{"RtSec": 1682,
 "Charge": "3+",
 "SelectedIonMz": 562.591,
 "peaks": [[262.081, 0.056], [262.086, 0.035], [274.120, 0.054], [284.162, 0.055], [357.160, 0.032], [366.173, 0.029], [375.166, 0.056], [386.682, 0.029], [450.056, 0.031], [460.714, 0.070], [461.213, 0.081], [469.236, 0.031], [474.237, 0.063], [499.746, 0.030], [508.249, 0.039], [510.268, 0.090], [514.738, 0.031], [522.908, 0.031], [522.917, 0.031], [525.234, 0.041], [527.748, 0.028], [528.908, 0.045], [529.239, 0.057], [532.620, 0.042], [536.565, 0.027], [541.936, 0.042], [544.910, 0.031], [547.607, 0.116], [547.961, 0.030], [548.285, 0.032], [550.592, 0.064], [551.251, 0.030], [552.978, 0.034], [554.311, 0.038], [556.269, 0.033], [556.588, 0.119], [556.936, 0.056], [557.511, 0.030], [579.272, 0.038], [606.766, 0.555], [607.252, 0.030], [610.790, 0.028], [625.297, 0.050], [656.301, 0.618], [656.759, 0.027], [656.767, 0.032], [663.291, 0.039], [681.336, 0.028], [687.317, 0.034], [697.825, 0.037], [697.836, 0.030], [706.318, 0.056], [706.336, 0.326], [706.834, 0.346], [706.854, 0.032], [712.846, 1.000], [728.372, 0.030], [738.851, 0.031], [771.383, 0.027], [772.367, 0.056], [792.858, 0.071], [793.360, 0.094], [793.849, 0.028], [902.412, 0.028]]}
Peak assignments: 460.714 [y7^2], 525.234 [y8^2], 606.766 [y9^2], 656.301 [y10^2], 712.846 [y11^2], 792.858 [y12^2], 528.908 [y12^3], 262.086 [b2], 375.166 [b3], 474.237 [b4], 902.412 [y7-H2O], 357.160 [b3-H2O], 556.588 [parent-H2O^3], 274.120 [int(C[+57.0215]L)], 461.213 [y7^2+i], 529.239 [y12^3+i], 793.360 [y12^2+i]
Putative peptide: TC[+57.0215]LVYENRPMSC[+57.0215]R
Estimated probability: 0.99
Modified residues: carbamidomethylation on C2 and carbamidomethylation on C12; Molecular formula: C68H112N22O22S3; Calculated mass: 1684.7484 Da; Organism: Candidatus Lokiarchaeum; Observed mass: 1684.751 Da

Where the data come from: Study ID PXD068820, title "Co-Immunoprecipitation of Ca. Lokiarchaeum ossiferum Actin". The sample analysed here came from Candidatus Lokiarchaeum ossiferum. The peptides come from proteins digested with trypsin. Recorded on timsTOF HT.